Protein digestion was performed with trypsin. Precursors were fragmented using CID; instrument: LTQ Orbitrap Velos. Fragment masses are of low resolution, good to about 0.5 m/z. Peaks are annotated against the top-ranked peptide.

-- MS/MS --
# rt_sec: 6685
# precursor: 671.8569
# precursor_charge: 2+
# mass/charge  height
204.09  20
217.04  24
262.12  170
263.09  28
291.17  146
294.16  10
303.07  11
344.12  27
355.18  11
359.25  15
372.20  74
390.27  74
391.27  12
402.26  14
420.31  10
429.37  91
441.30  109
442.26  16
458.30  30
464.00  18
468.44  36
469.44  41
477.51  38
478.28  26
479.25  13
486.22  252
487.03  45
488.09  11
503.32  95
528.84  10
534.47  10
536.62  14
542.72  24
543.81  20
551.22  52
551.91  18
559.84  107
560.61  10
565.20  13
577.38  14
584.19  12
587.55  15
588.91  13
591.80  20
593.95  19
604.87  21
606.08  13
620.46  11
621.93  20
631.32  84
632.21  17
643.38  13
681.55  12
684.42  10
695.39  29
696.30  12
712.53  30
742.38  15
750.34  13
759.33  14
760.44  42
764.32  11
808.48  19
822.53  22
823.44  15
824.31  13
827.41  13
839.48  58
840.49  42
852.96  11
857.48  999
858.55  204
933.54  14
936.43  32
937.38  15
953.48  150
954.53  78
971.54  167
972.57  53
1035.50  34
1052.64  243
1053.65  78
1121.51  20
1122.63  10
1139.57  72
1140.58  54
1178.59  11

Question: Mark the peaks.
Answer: y2 = 204.09 | y3 = 291.17 | a3 = 344.12 | y4 = 390.27 | y4 M+1 = 391.27 | y8^2 = 429.37 | a4 = 458.30 | b4 = 486.22 | b4 M+1 = 487.03 | y5 = 503.32 | y10^2 = 559.84 | y6 = 631.32 | y6 M+1 = 632.21 | b6-NH3 = 695.39 | b6-NH3 M+1 = 696.30 | y7 = 760.44 | b7-H2O = 822.53 | y8-H2O = 839.48 | y8 = 857.48 | y8 M+1 = 858.55 | b8-NH3 = 936.43 | b8-NH3 M+1 = 937.38 | b8 = 953.48 | y9 = 971.54 | y9 M+1 = 972.57 | b9-NH3 = 1035.50 | b9 = 1052.64 | b9 M+1 = 1053.65 | b10 = 1139.57 | b10 M+1 = 1140.58

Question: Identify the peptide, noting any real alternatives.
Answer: (pyro)-QLFNPEQLVSGK
Match probability: 99%

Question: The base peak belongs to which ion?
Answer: The ion at m/z 857.48 is y8, corresponding to the last 8 residues (PEQLVSGK), charge 1+.

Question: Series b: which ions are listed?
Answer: b4, b8, b9 and b10.

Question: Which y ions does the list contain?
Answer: y2, y3, y4, y5, y6, y7, y8, y9 and y10.